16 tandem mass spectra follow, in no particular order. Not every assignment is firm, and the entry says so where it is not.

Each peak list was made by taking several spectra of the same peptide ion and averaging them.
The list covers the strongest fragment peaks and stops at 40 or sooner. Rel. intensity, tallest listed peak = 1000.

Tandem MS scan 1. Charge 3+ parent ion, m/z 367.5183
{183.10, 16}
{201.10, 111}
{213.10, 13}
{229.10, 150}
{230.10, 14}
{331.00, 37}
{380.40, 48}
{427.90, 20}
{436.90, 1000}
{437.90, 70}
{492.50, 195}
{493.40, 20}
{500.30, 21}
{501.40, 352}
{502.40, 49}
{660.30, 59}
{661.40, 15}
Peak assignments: y7++ = 436.90, y8++ = 501.40, y8-H2O++ = 492.50, b2 = 229.10, a2 = 201.10, y5 = 660.30, y6++ = 380.40, y5++ = 331.00, y4 = 500.30, y5 isotope = 661.40
Peptide call: VELVC(+57.02)SEHK
How sure: 99%
Runners-up: none found
Modifications: carbamidomethylation on C5 | Intensity explained: 91%

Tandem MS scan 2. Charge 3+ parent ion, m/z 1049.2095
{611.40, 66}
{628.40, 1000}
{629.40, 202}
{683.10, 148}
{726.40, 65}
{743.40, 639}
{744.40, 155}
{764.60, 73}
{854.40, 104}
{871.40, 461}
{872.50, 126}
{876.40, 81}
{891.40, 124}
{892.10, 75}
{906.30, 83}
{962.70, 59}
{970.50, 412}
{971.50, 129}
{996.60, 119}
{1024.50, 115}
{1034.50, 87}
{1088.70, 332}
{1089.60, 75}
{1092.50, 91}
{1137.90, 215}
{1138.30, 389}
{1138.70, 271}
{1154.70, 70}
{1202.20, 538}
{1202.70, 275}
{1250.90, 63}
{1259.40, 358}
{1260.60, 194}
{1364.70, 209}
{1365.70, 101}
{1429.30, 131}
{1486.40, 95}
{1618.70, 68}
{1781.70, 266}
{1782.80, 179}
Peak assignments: y5 = 628.40, y6 = 743.40, b21++ = 1202.20, y7 = 871.40, y8 = 970.50, b20++ = 1138.30, b22++ = 1259.40, b19++ = 1088.70, y12 = 1364.70, y5 isotope = 629.40, y12++ = 683.10, b25++ = 1429.30, y8 isotope = 971.50, y7 isotope = 872.50, b15++ = 891.40, b17++ = 996.60, y9-NH3 = 1024.50, y7-NH3 = 854.40, y12 isotope = 1365.70, b26++ = 1486.40, b9 = 1034.50, y13++ = 764.60, y10 = 1154.70, b14 = 1618.70, y5-NH3 = 611.40, y6-NH3 = 726.40
Peptide call: VVALDFNFKPVQEMYPLIAVQDPQNNR
How sure: 99%
Runners-up: none found
Modifications: none | Intensity explained: 75%

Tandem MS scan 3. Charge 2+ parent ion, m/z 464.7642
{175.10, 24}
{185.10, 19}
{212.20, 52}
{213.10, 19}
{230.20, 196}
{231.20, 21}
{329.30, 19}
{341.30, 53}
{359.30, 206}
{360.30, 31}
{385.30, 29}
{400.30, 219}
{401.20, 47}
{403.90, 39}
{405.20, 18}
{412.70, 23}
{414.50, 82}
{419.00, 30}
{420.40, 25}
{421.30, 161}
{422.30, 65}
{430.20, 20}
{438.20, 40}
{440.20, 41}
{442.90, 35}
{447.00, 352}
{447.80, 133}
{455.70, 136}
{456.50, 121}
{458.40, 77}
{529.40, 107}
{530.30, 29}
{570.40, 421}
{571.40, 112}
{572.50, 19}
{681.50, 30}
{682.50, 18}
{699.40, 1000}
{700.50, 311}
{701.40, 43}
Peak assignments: y6 = 699.40, y5 = 570.40, y6 isotope = 700.50, y3 = 400.30, b3 = 359.30, b2 = 230.20, prec-H2O++ = 455.70, y5 isotope = 571.40, b5 = 529.40, y7++ = 414.50, b4 = 458.40, b2-H2O = 212.20, y3 isotope = 401.20, b3 isotope = 360.30, y6-H2O = 681.50, b5 isotope = 530.30, y1 = 175.10
Peptide call: TKEVAPQR
How sure: 99%
Runners-up: none found
Modifications: none | Intensity explained: 70%

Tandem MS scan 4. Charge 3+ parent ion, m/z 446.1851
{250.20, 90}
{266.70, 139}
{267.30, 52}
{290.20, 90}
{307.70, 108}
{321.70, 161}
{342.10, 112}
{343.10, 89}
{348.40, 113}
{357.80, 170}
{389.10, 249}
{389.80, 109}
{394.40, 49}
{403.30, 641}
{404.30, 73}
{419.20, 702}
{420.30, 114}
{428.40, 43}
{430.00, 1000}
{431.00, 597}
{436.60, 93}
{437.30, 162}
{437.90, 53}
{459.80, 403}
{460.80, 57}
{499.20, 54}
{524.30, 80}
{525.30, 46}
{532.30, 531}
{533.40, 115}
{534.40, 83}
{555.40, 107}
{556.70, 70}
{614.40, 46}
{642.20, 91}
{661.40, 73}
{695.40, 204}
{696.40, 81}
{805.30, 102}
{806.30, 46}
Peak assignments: y3 = 419.20, b6++ = 403.30, y4 = 532.30, b7++ = 459.80, y5 = 695.40, b5++ = 321.70, y4++ = 266.70, y4 isotope = 533.40, y3 isotope = 420.30, y5++ = 348.40, b6 = 805.30, b5 = 642.20, y2 = 290.20, y5 isotope = 696.40, b8++ = 524.30, y8++ = 556.70, b6-H2O++ = 394.40, b6 isotope = 806.30, y6++ = 428.40
Peptide call: SHC(+57.02)PC(+57.02)YLEDR
How sure: 99%
Runners-up: none found
Modifications: carbamidomethylation on C3 and carbamidomethylation on C5 | Intensity explained: 52%

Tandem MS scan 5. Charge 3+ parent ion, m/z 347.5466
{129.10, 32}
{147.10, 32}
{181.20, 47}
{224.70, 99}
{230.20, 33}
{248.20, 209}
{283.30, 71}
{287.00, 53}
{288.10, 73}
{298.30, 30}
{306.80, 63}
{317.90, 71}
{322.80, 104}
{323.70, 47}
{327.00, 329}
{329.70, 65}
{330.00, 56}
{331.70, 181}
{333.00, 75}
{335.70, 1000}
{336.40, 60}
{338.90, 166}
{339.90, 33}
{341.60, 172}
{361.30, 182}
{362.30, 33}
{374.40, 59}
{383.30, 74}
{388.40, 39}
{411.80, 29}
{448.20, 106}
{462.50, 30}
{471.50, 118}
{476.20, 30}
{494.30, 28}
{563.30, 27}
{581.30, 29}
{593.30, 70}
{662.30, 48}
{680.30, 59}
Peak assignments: y2 = 361.30, b7-H2O++ = 331.70, prec-H2O+++ = 341.60, y8++ = 471.50, y3 = 448.20, y3++ = 224.70, b4 = 383.30, b6 = 593.30, y5++ = 329.70, b7 = 680.30, y2 isotope = 362.30
Peptide call: VVLALPSWR
How sure: 85%
Runners-up: anything else [15%]
Modifications: none | Intensity explained: 29%

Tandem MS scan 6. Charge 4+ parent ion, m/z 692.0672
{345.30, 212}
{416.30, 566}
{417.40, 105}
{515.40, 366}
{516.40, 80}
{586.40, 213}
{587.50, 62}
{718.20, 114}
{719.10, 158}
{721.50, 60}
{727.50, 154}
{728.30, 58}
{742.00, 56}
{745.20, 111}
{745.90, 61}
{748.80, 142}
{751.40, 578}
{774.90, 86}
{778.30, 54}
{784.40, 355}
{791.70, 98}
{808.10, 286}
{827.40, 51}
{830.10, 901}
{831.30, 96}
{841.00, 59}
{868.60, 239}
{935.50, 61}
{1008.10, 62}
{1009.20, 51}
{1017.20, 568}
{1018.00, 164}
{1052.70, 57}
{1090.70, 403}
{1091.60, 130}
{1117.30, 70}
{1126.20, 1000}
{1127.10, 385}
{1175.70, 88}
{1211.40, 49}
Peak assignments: b19++ = 1126.20, y22+++ = 830.10, b19+++ = 751.40, b17++ = 1017.20, y4 = 416.30, b18++ = 1090.70, y5 = 515.40, b20+++ = 784.40, b13++ = 808.10, y6 = 586.40, y3 = 345.30, y13++ = 719.10, b18+++ = 727.50, y20+++ = 748.80, y4 isotope = 417.40, y21+++ = 791.70, b20++ = 1175.70, y5 isotope = 516.40, y6 isotope = 587.50, b17-H2O++ = 1008.10, b16++ = 935.50, b22+++ = 841.00, y15++ = 827.40, b21++ = 1211.40
Peptide call: YDDESQC(+57.02)SKTDERPASYFAVAVAR
How sure: 99%
Runners-up: none found
Modifications: carbamidomethylation on C7 | Intensity explained: 79%

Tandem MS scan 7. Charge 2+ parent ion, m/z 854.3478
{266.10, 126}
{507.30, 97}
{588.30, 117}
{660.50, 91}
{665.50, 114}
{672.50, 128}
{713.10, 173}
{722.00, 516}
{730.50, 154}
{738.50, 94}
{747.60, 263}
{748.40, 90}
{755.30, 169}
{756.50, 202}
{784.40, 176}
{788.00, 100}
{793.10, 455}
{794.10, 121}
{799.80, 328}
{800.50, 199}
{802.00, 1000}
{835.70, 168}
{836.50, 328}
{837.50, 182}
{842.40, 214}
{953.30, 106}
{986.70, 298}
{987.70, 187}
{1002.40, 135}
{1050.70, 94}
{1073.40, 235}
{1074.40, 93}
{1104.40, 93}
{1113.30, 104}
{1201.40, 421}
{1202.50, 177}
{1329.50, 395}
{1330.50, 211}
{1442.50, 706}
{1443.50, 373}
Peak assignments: b14++ = 802.00, b13 = 1442.50, b13++ = 722.00, b11 = 1201.40, b12 = 1329.50, b13 isotope = 1443.50, y13++ = 747.60, b10 = 1073.40, b8 = 842.40, b12 isotope = 1330.50, b11 isotope = 1202.50, b7 = 755.30, b9 = 1002.40, y2 = 266.10, b12++ = 665.50, y8 = 953.30, y9 = 1113.30, y4 = 507.30, y13-H2O++ = 738.50, b10 isotope = 1074.40
Peptide call: VDAHTAC(+57.02)SC(+57.02)AQQLC(+57.02)S
How sure: 99%
Runners-up: none found
Modifications: carbamidomethylation on C7, carbamidomethylation on C9 and carbamidomethylation on C14 | Intensity explained: 60%

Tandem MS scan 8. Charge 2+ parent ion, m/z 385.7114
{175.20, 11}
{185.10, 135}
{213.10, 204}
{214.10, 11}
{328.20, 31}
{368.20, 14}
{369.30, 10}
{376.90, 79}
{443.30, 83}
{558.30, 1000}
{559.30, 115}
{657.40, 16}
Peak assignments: y5 = 558.30, b2 = 213.10, a2 = 185.10, y5 isotope = 559.30, y4 = 443.30, prec-H2O++ = 376.90, b3 = 328.20, y6 = 657.40, y1 = 175.20
Peptide call: LVDGPNR
How sure: 99%
Runners-up: none found
Modifications: none | Intensity explained: 98%

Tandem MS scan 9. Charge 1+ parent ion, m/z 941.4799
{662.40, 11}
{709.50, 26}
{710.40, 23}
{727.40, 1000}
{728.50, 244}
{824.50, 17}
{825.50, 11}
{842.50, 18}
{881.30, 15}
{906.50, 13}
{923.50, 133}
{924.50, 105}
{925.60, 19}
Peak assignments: y6 = 727.40, y6 isotope = 728.50, prec-H2O = 923.50
Peptide call: VDHQSLSR
How sure: 90%
Runners-up: none found
Modifications: none | Intensity explained: 84%

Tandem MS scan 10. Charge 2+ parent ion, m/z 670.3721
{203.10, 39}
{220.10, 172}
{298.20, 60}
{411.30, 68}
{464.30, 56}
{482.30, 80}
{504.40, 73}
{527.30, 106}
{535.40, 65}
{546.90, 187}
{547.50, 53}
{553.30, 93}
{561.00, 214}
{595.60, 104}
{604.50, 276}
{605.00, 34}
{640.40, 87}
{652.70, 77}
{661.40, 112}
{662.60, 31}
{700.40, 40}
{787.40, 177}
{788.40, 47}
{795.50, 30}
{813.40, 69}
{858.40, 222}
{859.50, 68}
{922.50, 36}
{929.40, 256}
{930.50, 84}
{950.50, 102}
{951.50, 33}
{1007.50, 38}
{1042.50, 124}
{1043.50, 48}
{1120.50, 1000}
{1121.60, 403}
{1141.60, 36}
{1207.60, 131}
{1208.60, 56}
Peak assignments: b11 = 1120.50, b11 isotope = 1121.60, b12++ = 604.50, y9 = 929.40, y8 = 858.40, b11++ = 561.00, y7 = 787.40, y2 = 220.10, b12 = 1207.60, y10 = 1042.50, prec-H2O++ = 661.40, y5 = 527.30, b9 = 950.50, b6 = 553.30, y6 = 640.40, y9 isotope = 930.50, b5 = 482.30, b10++ = 504.40, b8 = 813.40, y8 isotope = 859.50, b4 = 411.30, b6-H2O = 535.40, b3 = 298.20, b5-H2O = 464.30, b12 isotope = 1208.60, y10 isotope = 1043.50, y7 isotope = 788.40, b7 = 700.40, y2-NH3 = 203.10, b10 = 1007.50, y11 = 1141.60, a9 = 922.50, b9 isotope = 951.50, b8-H2O = 795.50
Peptide call: TPVLAAFLHGISN
How sure: 99%
Runners-up: none found
Modifications: none | Intensity explained: 90%

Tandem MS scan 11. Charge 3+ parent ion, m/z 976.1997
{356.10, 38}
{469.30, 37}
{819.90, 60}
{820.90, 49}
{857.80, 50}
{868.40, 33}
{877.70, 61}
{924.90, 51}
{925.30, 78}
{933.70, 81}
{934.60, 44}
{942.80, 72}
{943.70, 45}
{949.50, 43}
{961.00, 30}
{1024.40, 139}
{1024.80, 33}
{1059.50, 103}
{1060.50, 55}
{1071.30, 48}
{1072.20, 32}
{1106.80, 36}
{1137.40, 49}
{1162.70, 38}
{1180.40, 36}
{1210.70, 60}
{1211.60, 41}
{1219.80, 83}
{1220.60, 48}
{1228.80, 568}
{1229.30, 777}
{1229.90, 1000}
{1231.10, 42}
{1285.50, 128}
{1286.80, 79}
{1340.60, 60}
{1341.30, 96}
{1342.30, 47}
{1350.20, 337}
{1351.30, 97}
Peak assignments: y23++ = 1229.90, y17-H2O++ = 933.70, y17++ = 942.80, y12 = 1340.60, y11-NH3 = 1210.70, y11-NH3 isotope = 1211.60, b3 = 356.10, b4 = 469.30
Peptide call: ILELPFASGDLSMLVLLPDEVSGLERI
How sure: 60%
Runners-up: anything else [40%]

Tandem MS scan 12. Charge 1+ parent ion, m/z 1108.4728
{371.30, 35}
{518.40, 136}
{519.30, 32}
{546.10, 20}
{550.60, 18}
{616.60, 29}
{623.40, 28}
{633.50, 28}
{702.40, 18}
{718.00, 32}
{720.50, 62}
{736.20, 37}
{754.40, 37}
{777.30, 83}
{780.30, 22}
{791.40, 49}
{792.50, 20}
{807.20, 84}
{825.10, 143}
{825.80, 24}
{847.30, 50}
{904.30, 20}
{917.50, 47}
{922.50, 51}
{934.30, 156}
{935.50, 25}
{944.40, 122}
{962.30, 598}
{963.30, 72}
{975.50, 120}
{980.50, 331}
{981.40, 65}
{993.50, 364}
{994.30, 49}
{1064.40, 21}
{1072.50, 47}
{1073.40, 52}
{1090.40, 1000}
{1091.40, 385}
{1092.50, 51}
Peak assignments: prec-H2O = 1090.40, b9 = 962.30, y9 = 993.50, a9 = 934.30, b8 = 825.10, y4 = 518.40, b9-H2O = 944.40, y9-H2O = 975.50, b8-H2O = 807.20, b9 isotope = 963.30, y4 isotope = 519.30
Peptide call: DAMASDYAHK
How sure: 99%
Runners-up: none found
Modifications: none | Intensity explained: 62%

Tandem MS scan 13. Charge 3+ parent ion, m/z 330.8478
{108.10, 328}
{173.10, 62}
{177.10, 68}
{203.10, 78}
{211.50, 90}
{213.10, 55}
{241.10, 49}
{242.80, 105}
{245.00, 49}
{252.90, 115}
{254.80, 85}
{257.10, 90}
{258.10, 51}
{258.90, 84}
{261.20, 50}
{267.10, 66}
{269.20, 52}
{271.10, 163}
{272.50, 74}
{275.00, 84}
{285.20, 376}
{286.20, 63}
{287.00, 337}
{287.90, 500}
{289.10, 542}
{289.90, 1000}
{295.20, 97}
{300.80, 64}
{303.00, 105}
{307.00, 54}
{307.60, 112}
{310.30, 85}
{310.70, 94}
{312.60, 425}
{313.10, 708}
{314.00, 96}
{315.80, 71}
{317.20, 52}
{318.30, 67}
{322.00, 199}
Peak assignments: y6++ = 289.10, b6++ = 287.00
Peptide call: ITPCSAALSK
How sure: 85%
Runners-up: anything else [15%]
Modifications: none | Intensity explained: 13%

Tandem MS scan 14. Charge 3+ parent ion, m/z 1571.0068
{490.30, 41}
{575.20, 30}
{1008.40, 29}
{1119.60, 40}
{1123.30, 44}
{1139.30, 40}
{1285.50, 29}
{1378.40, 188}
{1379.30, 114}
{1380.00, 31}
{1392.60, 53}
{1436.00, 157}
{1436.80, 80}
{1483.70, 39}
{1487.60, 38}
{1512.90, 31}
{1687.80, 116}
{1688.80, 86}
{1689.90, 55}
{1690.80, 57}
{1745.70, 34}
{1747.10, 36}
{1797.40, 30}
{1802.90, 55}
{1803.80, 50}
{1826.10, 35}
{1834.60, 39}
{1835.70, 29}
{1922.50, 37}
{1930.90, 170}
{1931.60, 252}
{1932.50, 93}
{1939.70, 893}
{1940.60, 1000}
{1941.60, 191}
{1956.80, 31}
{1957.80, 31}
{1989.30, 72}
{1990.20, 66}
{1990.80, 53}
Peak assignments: y30++ = 1939.70, y21++ = 1378.40, y22++ or y34+++ = 1436.00, y13 = 1687.80, y13 isotope = 1688.80, y31++ = 1989.30, y14 = 1802.90, y14 isotope = 1803.80, y3 = 490.30, y8 = 1119.60, y18++ = 1139.30, y28++ = 1834.60, y11 = 1487.60, b17 isotope = 1957.80, b25++ = 1512.90, b17 = 1956.80, y20++ = 1285.50
Peptide call: YTAAIQSVPLC(+57.02)QSFC(+57.02)DDWYEAC(+57.02)KDDSIC(+57.02)AHNWLTDWER
How sure: 90%
Runners-up: none found
Modifications: carbamidomethylation on C11, carbamidomethylation on C15, carbamidomethylation on C22 and carbamidomethylation on C28 | Intensity explained: 43%

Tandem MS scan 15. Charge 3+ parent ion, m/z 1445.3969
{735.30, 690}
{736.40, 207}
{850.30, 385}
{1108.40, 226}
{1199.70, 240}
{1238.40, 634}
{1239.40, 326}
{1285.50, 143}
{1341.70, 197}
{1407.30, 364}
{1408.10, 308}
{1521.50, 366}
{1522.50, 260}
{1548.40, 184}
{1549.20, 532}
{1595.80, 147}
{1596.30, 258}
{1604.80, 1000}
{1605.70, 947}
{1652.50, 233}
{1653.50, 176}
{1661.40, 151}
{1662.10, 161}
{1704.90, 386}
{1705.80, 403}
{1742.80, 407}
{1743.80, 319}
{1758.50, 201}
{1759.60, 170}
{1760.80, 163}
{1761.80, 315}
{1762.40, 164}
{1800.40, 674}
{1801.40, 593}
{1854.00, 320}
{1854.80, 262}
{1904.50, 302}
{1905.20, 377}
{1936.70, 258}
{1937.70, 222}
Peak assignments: y29++ = 1604.80, y6 = 735.30, b34++ = 1800.40, y11 = 1238.40, b29++ = 1549.20, b33++ = 1742.80, y31++ = 1704.90, y7 = 850.30, y14 = 1521.50, b26++ = 1407.30, y11 isotope = 1239.40, y34++ = 1854.00, y32++ = 1761.80, y35++ = 1904.50, y14 isotope = 1522.50, y18 = 1936.70, b22++ = 1199.70, y15 = 1652.50, b11-H2O = 1108.40, y18 isotope = 1937.70, y6 isotope = 736.40, b25++ = 1341.70, y15 isotope = 1653.50, y30++ = 1661.40, y29-H2O++ = 1595.80, b24++ = 1285.50
Peptide call: LTQALTGQLSIPIKFEYSNGHVGNLMAPDSVSDDGLNIYR
How sure: 90%
Runners-up: none found
Modifications: none | Intensity explained: 67%

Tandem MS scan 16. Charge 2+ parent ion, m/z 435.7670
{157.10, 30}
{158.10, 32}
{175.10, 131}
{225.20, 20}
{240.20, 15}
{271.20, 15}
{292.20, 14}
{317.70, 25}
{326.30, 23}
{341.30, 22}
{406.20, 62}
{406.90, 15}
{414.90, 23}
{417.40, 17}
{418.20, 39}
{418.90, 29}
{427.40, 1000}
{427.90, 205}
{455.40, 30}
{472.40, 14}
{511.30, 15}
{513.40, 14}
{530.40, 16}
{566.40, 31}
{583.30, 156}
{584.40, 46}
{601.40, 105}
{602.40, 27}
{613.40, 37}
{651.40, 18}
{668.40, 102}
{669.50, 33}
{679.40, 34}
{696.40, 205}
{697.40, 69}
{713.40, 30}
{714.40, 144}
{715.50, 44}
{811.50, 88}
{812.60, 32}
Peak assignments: no ion series assigned
Peptide call: no confident match

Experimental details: In terms of species, the sample is from Gallus gallus. Fragmentation type: CID. Fragments were measured at unit resolution, so match them within 0.5 m/z.